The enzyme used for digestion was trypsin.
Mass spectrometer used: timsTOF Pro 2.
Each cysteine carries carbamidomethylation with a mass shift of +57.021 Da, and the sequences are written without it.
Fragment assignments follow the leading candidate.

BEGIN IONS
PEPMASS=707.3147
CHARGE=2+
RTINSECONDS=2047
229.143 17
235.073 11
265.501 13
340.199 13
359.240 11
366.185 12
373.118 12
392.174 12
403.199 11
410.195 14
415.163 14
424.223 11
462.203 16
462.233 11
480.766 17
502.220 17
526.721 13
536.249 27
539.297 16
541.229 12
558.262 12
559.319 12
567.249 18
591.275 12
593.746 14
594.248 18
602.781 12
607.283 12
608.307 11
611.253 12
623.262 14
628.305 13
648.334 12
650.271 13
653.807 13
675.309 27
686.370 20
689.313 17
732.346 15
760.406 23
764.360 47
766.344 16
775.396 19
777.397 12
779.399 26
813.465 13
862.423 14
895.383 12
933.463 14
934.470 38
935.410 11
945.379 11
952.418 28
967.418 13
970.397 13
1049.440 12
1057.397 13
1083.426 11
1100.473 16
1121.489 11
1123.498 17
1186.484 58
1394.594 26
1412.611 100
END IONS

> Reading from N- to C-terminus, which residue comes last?
Lysine [K].

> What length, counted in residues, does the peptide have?
It has 13 residues.

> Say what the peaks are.
* 462.203 = b4
* 536.249 = y5
* 541.229 = y10-18^2+
* 593.746 = y11^2+
* 594.248 = y11^2+ 13C
* 650.271 = b6
* 675.309 = precursor-64^2+
* 764.360 = y7
* 935.410 = b9
* 952.418 = y9
* 1049.440 = b10
* 1186.484 = y11

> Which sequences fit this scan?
{"NLSM(+15.99)GMN(+0.98)LGNMSK": "95%"}

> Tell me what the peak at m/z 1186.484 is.
Identity of m/z 1186.484: y11 - the last 11 residues (SMGMNLGNMSK), charge 1+.

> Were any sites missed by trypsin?
The peptide contains none.